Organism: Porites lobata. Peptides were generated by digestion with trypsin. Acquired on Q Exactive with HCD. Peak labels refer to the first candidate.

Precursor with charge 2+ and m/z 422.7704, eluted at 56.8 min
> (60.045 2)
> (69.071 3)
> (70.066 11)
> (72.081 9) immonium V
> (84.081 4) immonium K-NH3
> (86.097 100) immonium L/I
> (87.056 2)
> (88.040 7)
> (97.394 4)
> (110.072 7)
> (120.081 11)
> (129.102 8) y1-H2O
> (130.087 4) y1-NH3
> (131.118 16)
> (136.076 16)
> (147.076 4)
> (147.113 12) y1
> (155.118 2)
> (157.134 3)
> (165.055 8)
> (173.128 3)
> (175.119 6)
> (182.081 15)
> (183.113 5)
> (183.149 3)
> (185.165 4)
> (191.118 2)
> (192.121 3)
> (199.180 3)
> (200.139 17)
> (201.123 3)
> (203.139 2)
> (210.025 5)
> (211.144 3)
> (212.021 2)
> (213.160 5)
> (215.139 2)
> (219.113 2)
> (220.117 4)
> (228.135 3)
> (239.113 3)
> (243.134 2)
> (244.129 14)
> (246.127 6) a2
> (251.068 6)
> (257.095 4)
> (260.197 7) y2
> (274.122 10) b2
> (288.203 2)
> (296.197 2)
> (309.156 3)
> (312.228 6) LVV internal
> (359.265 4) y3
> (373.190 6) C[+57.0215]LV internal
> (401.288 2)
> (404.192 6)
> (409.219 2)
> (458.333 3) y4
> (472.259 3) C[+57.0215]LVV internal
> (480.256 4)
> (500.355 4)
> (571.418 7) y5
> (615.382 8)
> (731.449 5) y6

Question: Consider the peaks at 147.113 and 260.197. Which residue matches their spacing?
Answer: For a gap of 113.084, the match is leucine or isoleucine (L/I), with residue mass 113.084.

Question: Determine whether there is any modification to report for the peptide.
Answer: Yes. Modification entry: carbamidomethylation on C2.

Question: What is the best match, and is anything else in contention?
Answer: LC[+57.0215]LVVIK
Assignment confidence: high